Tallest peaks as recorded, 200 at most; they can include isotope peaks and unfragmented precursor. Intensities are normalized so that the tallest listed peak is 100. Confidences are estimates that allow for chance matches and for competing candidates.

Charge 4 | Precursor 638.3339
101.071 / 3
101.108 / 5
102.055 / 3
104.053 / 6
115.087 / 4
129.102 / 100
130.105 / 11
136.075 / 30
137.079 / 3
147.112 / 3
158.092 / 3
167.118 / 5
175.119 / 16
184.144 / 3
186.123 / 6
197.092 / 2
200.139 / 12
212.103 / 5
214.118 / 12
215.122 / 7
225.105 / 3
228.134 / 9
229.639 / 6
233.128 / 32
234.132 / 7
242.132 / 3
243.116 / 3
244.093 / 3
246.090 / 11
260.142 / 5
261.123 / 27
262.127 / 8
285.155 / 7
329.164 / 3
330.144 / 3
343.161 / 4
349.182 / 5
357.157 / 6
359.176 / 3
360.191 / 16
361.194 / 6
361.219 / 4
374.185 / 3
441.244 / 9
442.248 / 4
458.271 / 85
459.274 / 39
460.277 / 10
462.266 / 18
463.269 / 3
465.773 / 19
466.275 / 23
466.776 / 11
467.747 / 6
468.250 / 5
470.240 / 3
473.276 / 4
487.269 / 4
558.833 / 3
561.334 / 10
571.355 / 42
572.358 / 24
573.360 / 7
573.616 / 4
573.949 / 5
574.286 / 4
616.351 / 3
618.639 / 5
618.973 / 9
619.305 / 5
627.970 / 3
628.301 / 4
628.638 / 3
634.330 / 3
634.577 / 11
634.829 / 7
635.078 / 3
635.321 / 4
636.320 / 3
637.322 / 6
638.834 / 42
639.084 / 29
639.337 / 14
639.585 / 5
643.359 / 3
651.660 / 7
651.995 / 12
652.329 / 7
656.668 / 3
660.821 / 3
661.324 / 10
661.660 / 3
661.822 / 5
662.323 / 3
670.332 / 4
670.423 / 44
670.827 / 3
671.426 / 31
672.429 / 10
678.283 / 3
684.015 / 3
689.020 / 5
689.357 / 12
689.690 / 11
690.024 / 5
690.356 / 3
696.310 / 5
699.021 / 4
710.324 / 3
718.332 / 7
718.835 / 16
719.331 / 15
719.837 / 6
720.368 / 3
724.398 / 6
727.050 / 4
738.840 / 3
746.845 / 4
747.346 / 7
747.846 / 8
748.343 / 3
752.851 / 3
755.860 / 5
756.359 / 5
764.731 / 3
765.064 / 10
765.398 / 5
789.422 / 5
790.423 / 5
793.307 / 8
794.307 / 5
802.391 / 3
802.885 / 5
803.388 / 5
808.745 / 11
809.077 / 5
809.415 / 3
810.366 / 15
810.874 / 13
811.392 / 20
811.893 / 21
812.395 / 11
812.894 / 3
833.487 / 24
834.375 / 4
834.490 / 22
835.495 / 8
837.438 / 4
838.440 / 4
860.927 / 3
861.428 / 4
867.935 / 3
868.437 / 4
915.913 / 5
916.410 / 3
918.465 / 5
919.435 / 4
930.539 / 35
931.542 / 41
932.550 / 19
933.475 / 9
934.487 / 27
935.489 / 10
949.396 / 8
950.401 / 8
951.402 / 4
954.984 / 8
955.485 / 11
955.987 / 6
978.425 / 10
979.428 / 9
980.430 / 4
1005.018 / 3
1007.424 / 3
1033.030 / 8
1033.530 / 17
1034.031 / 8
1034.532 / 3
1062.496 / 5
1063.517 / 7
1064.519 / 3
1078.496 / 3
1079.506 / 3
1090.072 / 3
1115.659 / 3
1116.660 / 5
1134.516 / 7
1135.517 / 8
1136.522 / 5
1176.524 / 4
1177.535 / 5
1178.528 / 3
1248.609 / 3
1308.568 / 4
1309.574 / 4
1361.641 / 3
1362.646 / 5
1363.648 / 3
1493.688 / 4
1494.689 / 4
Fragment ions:
ion	m/z
a1	101.108
imm(M)	104.053
imm(Y)	136.075
imm(Y) 13C	137.079
y1-NH3	158.092
y1	175.119
internal GVG	214.118
internal VGA	228.134
y4^2+	229.639
b2-H2O	242.132
b2-NH3	243.116
b2	260.142
internal NLG	285.155
b3-NH3	357.157
internal MNL	359.176
internal PYV	360.191
internal PYV 13C	361.194
y3	361.219
b3	374.185
y4-NH3	441.244
y4-NH3 13C	442.248
y4	458.271
a4	459.274
a4 13C	460.277
y8^2+	465.773
b9^2+	467.747
b9^2+ 13C	468.250
b4-NH3	470.240
internal PYVL	473.276
b4	487.269
y5	571.355
y5 13C	572.358
y5 13C2	573.360
b6	643.359
b12^2+	660.821
y6	670.423
y6 13C	671.426
y6 13C2	672.429
b13^2+	718.332
b14^2+	746.845
y7	833.487
y7 13C	834.490
y7 13C2	835.495
y8	930.539
b9	934.487
b9 13C	935.489
y10	1115.659
Candidate peptides:
1) KMNLGVGAYRDDN(deam)GKPYVLPSVR: probable
Modifications: deamidation on N13 | Calculated monoisotopic mass: 2549.3060 Da | Taxon: Homo sapiens | Precursor neutral mass: 2549.306 Da | Order taken from the database: K1-M2, G5-V6, G7-Y9, R10-D12, S21-V22

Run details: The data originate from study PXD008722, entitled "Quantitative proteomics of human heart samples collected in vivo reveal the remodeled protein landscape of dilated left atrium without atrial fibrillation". This one is from Homo sapiens. Recorded for this sample: material: right atrium biopsy; clinical group: mitral valve regurgitation; fraction: 4. Cleavage enzyme: trypsin. Which instrument and fragmentation? Q Exactive and HCD.